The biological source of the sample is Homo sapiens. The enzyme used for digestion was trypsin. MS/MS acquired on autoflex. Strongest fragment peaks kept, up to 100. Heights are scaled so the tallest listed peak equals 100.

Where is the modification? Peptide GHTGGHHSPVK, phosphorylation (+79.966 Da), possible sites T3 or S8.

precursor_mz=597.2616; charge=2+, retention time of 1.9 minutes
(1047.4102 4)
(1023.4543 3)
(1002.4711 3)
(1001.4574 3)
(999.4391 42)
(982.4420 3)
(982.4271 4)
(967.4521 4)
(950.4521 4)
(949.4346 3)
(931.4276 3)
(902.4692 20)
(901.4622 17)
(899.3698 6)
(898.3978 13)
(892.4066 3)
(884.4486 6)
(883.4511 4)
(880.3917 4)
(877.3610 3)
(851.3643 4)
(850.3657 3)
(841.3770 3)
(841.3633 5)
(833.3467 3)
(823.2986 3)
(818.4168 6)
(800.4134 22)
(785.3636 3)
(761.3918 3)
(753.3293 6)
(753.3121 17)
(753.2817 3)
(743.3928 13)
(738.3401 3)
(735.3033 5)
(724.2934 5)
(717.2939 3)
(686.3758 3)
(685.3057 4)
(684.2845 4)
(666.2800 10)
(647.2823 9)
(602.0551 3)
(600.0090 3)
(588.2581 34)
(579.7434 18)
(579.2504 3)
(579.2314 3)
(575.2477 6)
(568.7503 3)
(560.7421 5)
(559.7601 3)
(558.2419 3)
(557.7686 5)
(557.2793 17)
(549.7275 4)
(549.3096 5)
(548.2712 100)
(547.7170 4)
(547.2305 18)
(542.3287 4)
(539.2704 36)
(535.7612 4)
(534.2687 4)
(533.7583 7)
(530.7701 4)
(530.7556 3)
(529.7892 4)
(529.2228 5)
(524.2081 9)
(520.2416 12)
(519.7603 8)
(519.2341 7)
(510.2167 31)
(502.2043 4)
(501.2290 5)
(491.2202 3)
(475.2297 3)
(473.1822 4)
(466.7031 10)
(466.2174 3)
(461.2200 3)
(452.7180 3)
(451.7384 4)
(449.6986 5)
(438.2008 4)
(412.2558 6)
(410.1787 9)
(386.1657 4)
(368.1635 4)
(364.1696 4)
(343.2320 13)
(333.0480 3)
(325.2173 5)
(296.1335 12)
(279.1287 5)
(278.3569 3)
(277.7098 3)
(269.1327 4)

The site that agrees with b3 at 296.1335, b6 at 547.2305 and y8 at 898.3978 is S8 and not T3. The peptide is GHTGGHHS(+79.97)PVK, with the modification on S8.

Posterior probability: 0.99
Annotated peaks:
mz,ion
343.23,y3
647.28,y5
841.38,y7
898.40,y8
449.70,y8²⁺
999.44,y9
568.75,y10²⁺
296.13,b3
410.18,b5
547.23,b6
684.28,b7
1047.41,b10
524.21,b10²⁺
412.26,y4-H3PO4
549.31,y5-H3PO4
686.38,y6-H3PO4
743.39,y7-H3PO4
800.41,y8-H3PO4
880.39,y8-H2O
901.46,y9-H3PO4
982.43,y9-NH3
491.22,y9-H2O²⁺
519.76,y10-H3PO4²⁺
529.22,b6-H2O
666.28,b7-H2O
753.31,b8-H3PO4
850.37,b9-H3PO4
949.43,b10-H3PO4
475.23,b10-H3PO4²⁺
548.27,precursor-H3PO4²⁺
588.26,precursor-H2O²⁺